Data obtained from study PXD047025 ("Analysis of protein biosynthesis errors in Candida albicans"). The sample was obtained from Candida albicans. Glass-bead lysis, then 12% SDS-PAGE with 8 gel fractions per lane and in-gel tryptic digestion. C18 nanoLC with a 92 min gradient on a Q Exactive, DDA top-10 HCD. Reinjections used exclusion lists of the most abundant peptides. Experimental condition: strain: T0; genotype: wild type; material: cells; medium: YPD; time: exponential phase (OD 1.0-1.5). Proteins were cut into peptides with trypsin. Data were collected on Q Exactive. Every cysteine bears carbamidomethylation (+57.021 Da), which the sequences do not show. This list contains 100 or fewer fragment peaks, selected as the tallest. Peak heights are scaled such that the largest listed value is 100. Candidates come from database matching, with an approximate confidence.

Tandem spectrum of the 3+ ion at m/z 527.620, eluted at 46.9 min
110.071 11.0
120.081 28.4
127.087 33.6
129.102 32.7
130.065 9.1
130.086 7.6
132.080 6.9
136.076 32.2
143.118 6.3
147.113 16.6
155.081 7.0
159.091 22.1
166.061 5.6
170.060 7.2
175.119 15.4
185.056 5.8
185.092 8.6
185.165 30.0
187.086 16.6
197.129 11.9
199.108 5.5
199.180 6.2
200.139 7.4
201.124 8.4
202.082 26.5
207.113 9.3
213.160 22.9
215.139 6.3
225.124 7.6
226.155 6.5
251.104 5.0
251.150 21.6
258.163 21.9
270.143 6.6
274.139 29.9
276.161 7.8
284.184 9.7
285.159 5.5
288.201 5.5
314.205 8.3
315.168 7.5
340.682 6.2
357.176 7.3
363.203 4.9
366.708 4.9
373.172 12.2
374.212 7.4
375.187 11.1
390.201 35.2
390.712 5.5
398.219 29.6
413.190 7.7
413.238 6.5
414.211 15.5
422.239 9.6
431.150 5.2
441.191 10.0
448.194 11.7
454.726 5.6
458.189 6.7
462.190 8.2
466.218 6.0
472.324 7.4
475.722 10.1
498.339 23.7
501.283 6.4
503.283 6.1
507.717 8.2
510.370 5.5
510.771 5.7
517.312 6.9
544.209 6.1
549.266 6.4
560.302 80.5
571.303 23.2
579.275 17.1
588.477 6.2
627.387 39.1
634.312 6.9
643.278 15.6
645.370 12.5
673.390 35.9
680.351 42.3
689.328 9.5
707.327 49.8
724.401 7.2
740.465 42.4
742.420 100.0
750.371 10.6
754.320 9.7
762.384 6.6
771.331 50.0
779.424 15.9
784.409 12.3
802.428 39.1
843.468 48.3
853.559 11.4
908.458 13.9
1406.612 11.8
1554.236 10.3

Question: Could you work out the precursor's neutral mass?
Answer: 1579.838 Da; that is (m/z − 1.00728) times 3.

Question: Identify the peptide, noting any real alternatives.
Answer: LHFQPGVELGINEK [very high, 99%]

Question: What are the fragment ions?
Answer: 560.302: y5, 680.351: b6, 802.428: y7, 673.390: y6, 390.201: y3, 129.102: y1-H2O, 398.219: b3, 120.081: F immonium, 251.150: b2, 187.086: y3-NH3^2, 147.113: y1, 779.424: b7, 908.458: b8, 784.409: y7-H2O, 373.172: y3-NH3, 110.071: H immonium, 413.190: int(HFQ), 130.086: y1-NH3, 357.176: int(INE), 762.384: b7-NH3, 413.238: int(ELGI), 340.682: b6^2, 503.283: y4, 454.726: b8^2

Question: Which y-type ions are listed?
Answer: y1, y3, y4, y5, y6 and y7.

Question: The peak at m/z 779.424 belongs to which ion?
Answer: The ion b7 accounts for m/z 779.424: the first 7 residues (LHFQPGV), charge 1+.